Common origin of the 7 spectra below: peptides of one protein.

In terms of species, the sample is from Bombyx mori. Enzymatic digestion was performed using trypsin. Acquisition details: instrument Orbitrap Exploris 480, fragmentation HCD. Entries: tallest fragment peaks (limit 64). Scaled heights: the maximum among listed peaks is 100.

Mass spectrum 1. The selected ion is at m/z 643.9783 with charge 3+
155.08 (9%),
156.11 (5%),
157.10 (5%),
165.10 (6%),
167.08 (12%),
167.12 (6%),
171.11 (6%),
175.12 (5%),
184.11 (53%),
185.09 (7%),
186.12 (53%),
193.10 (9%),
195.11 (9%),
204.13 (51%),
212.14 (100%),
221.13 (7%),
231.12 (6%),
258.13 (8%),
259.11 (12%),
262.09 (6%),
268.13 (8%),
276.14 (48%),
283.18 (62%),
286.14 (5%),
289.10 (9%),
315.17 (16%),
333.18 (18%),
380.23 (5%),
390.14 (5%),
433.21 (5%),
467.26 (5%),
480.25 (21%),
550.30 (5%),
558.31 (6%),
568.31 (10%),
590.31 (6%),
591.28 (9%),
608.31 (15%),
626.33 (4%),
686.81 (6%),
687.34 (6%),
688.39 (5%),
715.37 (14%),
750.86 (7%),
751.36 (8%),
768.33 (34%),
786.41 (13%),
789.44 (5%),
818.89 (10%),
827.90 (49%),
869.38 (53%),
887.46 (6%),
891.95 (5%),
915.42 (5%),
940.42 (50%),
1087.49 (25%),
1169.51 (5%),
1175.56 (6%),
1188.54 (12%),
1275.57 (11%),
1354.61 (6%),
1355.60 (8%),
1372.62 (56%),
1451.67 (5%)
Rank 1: M[Oxidation]KPGKPSTFATC[Carbamidomethyl]QFEGK, very strong, 99%
Assignments: 155.08 is internal PG; 157.10 is internal PS-CO; 167.08 is internal PS-H2O; 185.09 is internal PS; 186.12 is y(2)-H2O; 204.13 is y(2); 212.14 is b(2)-CH4SO; 258.13 is b(2)-H2O; 259.11 is b(2)-NH3; 262.09 is internal TC[Carbamidomethyl]; 268.13 is internal PST-H2O; 276.14 is b(2); 283.18 is internal KPG; 286.14 is internal PST; 289.10 is internal C[Carbamidomethyl]Q; 315.17 is y(3)-H2O; 333.18 is y(3); 380.23 is internal PGKP; 390.14 is internal TC[Carbamidomethyl]Q; 433.21 is internal PSTF; 467.26 is internal PGKPS; 480.25 is y(4); 558.31 is b(5); 568.31 is internal PGKPST; 591.28 is y(5)-NH3; 608.31 is y(5); 686.81 is y(12)++; 750.86 is y(13)++; 751.36 is y(13)++ isotope; 768.33 is y(6); 818.89 is y(15)-H2O++; 827.90 is y(15)++; 869.38 is y(7); 891.95 is y(16)++; 940.42 is y(8); 1087.49 is y(9); 1188.54 is y(10); 1275.57 is y(11); 1354.61 is y(12)-H2O; 1355.60 is y(12)-NH3; 1372.62 is y(12)

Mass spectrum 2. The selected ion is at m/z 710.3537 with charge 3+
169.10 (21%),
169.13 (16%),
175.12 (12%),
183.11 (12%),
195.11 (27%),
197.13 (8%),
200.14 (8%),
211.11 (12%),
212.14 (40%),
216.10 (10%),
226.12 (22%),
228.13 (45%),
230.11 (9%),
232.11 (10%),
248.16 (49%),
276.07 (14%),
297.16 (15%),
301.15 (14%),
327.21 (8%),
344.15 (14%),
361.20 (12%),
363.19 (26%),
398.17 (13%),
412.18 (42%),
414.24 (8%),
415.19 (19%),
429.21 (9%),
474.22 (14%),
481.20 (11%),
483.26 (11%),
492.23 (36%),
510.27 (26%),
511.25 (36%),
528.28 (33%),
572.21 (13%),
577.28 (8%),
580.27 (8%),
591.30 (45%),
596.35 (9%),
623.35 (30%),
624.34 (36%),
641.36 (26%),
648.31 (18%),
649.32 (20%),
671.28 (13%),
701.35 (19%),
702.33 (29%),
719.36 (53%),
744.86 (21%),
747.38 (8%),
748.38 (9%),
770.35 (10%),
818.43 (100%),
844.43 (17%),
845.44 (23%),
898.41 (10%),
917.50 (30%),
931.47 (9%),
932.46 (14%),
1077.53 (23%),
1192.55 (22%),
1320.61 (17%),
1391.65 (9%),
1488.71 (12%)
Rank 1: INTGAALPAGADC[Carbamidomethyl]VVQVEDTK, very strong, 99%
Assignments: 169.10 is internal PA; 200.14 is a(2); 211.11 is b(2)-NH3; 216.10 is internal NT; 226.12 is internal PAG; 228.13 is b(2); 230.11 is internal TGA; 248.16 is y(2); 276.07 is internal DC[Carbamidomethyl]; 297.16 is internal PAGA; 301.15 is internal TGAA; 327.21 is internal VVQ; 344.15 is internal NTGA; 363.19 is y(3); 412.18 is internal PAGAD; 474.22 is y(4)-H2O; 492.23 is y(4); 510.27 is b(6)-H2O; 511.25 is b(6)-NH3; 528.28 is b(6); 572.21 is internal PAGADC[Carbamidomethyl]; 591.30 is y(5); 623.35 is b(7)-H2O; 624.34 is b(7)-NH3; 641.36 is b(7); 701.35 is y(6)-H2O; 702.33 is y(6)-NH3; 719.36 is y(6); 744.86 is y(14)++; 818.43 is y(7); 917.50 is y(8); 1077.53 is y(9); 1192.55 is y(10); 1320.61 is y(12); 1391.65 is y(13); 1488.71 is y(14)

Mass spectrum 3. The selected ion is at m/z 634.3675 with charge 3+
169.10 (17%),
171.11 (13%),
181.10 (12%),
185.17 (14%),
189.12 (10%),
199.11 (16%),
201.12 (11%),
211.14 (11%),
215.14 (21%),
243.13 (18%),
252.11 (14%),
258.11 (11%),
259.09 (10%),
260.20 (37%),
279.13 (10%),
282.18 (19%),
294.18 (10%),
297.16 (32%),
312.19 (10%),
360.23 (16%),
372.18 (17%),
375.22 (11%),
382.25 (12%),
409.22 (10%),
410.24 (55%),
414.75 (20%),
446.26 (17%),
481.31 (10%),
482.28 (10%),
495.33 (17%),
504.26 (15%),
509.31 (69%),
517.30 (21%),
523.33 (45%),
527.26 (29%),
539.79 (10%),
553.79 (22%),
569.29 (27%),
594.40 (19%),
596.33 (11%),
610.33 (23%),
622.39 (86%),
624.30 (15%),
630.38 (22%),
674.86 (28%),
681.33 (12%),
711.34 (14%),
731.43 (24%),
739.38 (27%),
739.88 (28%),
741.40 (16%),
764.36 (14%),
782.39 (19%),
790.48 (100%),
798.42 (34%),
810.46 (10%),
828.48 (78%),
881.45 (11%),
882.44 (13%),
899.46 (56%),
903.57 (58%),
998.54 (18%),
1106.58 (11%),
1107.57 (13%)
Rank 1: LPAGAIVPALVTGTLHNSAV, very strong, 99%
Assignments: 171.11 is y(2)-H2O; 189.12 is y(2); 211.14 is b(2); 282.18 is b(3); 297.16 is internal PAGA; 382.25 is a(5); 409.22 is internal GTLH; 410.24 is b(5); 495.33 is a(6); 509.31 is internal PAGAIV; 523.33 is b(6); 527.26 is y(5); 594.40 is a(7); 622.39 is b(7); 790.48 is b(9); 798.42 is y(8); 810.46 is y(17)++; 881.45 is y(9)-H2O; 882.44 is y(9)-NH3; 899.46 is y(9); 903.57 is b(10); 998.54 is y(10)

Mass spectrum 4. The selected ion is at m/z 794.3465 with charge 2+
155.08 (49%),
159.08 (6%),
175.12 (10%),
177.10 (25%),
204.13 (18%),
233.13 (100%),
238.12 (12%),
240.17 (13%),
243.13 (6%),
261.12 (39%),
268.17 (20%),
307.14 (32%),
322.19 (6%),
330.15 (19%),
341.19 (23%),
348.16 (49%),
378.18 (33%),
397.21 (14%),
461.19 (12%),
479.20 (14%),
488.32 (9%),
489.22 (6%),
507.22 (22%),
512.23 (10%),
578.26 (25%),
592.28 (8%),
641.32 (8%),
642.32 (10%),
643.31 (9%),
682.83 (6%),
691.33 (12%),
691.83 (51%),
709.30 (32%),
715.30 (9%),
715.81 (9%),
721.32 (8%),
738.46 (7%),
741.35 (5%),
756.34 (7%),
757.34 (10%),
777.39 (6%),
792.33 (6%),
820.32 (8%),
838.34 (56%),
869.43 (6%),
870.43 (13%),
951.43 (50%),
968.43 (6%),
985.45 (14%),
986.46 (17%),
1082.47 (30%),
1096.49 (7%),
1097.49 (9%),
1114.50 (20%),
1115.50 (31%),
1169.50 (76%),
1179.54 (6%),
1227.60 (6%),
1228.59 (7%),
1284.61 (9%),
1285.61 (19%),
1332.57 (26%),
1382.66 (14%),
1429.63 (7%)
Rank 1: ASPYSMIEMAEAC[Carbamidomethyl]K, very strong, 99%
Assignments: 159.08 is b(2); 238.12 is b(3)-H2O; 307.14 is y(2); 330.15 is internal SPY-H2O; 348.16 is internal SPY; 378.18 is y(3); 479.20 is internal PYSM; 489.22 is y(4)-H2O; 507.22 is y(4); 578.26 is y(5); 592.28 is internal PYSMI; 709.30 is y(6); 721.32 is internal PYSMIE; 838.34 is y(7); 951.43 is y(8); 1082.47 is y(9); 1169.50 is y(10); 1332.57 is y(11); 1429.63 is y(12)
Probably co-isolated: GFPGIEDLDNWHGK [z=2] - 204.13 is y(2); 341.19 is y(3); 641.32 is y(5); 756.34 is y(6); 869.43 is y(7)

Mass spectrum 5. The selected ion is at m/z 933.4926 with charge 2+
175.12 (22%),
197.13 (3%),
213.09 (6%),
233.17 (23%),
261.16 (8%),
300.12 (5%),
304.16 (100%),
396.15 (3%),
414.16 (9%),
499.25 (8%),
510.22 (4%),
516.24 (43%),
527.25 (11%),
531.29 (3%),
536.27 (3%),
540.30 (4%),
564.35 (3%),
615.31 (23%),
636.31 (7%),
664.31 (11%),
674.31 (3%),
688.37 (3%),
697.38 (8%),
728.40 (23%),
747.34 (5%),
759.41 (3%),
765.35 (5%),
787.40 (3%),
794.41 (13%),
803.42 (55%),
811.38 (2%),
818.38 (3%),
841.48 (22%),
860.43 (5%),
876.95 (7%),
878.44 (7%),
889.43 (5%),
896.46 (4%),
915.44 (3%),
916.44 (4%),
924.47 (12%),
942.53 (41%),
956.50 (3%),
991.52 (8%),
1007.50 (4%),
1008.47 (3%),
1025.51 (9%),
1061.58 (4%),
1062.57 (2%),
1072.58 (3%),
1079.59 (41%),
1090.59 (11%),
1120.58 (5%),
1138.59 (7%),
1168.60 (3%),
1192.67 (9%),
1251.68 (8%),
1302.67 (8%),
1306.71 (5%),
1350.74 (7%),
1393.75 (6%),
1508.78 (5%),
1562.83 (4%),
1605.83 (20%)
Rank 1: LFPDSNLHTIIVPDER, very strong, 99%
Assignments: 175.12 is y(1); 197.13 is internal VP; 213.09 is internal PD; 233.17 is a(2); 261.16 is b(2); 300.12 is internal PDS; 304.16 is y(2); 414.16 is internal PDSN; 516.24 is y(4); 527.25 is internal PDSNL; 531.29 is y(9)-H2O++; 540.30 is y(9)++; 615.31 is y(5); 664.31 is internal PDSNLH; 674.31 is b(6); 688.37 is y(12)-H2O++; 697.38 is y(12)++; 728.40 is y(6); 759.41 is a(7); 787.40 is b(7); 794.41 is y(14)-H2O++; 803.42 is y(14)++; 841.48 is y(7); 876.95 is y(15)++; 942.53 is y(8); 1007.50 is b(9)-H2O; 1008.47 is b(9)-NH3; 1025.51 is b(9); 1061.58 is y(9)-H2O; 1062.57 is y(9)-NH3; 1079.59 is y(9); 1120.58 is b(10)-H2O; 1138.59 is b(10); 1192.67 is y(10); 1251.68 is b(11); 1306.71 is y(11); 1350.74 is b(12); 1393.75 is y(12); 1508.78 is y(13); 1562.83 is b(14); 1605.83 is y(14)

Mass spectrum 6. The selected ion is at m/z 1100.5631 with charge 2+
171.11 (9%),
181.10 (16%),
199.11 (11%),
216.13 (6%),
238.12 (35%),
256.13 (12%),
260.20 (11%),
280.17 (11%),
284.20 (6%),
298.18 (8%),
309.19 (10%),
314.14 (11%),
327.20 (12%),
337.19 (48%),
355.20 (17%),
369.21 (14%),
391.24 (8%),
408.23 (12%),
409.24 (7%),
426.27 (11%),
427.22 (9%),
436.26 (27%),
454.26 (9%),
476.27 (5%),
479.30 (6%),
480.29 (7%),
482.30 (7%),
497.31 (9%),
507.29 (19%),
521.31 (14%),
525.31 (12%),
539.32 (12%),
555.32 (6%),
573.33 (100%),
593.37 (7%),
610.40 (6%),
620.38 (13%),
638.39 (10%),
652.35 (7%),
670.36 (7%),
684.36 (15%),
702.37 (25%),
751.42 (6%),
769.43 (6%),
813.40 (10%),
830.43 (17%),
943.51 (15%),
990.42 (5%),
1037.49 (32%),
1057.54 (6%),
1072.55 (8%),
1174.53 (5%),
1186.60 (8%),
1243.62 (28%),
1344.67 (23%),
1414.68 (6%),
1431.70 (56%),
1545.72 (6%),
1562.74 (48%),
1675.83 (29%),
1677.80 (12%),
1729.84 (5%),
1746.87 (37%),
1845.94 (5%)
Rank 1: VGPTVALMSTGNELQEPSELK, very strong, 99%
Assignments: 171.11 is internal VA; 181.10 is internal PT-H2O; 199.11 is internal PT; 238.12 is internal GPT-H2O; 256.13 is internal GPT; 260.20 is y(2); 280.17 is internal PTV-H2O; 284.20 is internal VAL; 298.18 is internal PTV; 314.14 is internal EPS; 327.20 is a(4); 337.19 is b(4)-H2O; 355.20 is b(4); 369.21 is internal PTVA; 436.26 is b(5)-H2O; 476.27 is y(4); 482.30 is internal PTVAL; 497.31 is a(6); 507.29 is b(6)-H2O; 525.31 is b(6); 555.32 is y(5)-H2O; 573.33 is y(5); 610.40 is a(7); 620.38 is b(7)-H2O; 638.39 is b(7); 684.36 is y(6)-H2O; 702.37 is y(6); 751.42 is b(8)-H2O; 769.43 is b(8); 813.40 is y(7)-NH3; 830.43 is y(7); 943.51 is y(8); 1072.55 is y(9); 1186.60 is y(10); 1243.62 is y(11); 1344.67 is y(12); 1414.68 is y(13)-NH3; 1431.70 is y(13); 1545.72 is y(14)-NH3; 1562.74 is y(14); 1675.83 is y(15); 1729.84 is y(16)-NH3; 1746.87 is y(16); 1845.94 is y(17)

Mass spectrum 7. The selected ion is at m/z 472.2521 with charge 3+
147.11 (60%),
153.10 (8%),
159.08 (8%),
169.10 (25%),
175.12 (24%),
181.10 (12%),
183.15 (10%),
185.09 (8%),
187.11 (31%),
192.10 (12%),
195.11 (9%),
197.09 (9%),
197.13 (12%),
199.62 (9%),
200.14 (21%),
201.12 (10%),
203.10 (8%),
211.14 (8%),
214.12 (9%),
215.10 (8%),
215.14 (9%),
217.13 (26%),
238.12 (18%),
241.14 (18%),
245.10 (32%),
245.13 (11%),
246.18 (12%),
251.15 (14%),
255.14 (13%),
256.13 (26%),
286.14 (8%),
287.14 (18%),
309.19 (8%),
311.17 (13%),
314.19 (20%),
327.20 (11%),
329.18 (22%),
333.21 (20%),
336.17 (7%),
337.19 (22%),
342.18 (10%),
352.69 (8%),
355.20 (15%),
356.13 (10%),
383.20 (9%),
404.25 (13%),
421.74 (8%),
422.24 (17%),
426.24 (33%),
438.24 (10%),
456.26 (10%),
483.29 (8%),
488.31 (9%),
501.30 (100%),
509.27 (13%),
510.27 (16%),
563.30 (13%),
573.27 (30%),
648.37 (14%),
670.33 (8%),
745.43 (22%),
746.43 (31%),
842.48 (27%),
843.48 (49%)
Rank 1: AKEPM[Oxidation]PPFPASVK, very strong, 99%
Assignments: 147.11 is y(1); 200.14 is b(2); 238.12 is internal PAS-H2O; 246.18 is y(2); 251.15 is y(5)++; 256.13 is internal PAS; 287.14 is b(5)++; 311.17 is b(3)-H2O; 329.18 is b(3); 333.21 is y(3); 337.19 is internal KEP-H2O; 342.18 is internal PPF; 355.20 is internal KEP; 404.25 is y(4); 421.74 is y(8)++; 426.24 is b(4); 483.29 is y(5)-H2O; 501.30 is y(5); 509.27 is b(5)-CH4SO; 510.27 is internal PPFPA; 573.27 is b(5); 648.37 is y(6); 670.33 is b(6); 745.43 is y(7); 842.48 is y(8)

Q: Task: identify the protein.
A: Gephyrin (BmGphn, A0A2Z6BY24).

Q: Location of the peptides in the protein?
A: LFPDSNLHTIIVPDER (34-49), ASPYSMIEMAEACK (191-204), AKEPMPPFPASVK (236-248), INTGAALPAGADCVVQVEDTK (286-306), VGPTVALMSTGNELQEPSELK (372-392), MKPGKPSTFATCQFEGK (477-493), LPAGAIVPALVTGTLHNSAV (597-616).

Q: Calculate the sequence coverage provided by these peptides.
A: Coverage 20% (122/616 residues).